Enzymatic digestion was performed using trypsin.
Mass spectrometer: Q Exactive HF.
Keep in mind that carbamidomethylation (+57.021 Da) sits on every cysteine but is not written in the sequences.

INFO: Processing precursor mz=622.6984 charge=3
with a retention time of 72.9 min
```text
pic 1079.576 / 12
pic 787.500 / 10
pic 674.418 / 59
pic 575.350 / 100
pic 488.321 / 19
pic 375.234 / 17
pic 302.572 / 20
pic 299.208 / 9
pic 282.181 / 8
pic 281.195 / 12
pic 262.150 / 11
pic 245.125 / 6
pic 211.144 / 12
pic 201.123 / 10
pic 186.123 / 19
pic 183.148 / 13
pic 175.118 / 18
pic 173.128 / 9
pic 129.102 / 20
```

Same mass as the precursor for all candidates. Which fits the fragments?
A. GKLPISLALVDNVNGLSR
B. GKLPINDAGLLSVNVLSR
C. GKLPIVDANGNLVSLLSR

C

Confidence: near certain, 99%
Interpreted peaks: 175.118: y1 | 262.150: y2 | 375.234: y3 | 488.321: y4 | 575.350: y5 | 674.418: y6 | 787.500: y7 | 186.123: b2 | 299.208: b3 | 1079.576: b11 | 245.125: y2-17 | 281.195: b3-18 | 282.181: b3-17 | 173.128: SL-28 internal | 183.148: LP-28 internal | 201.123: SL internal | 211.144: LP internal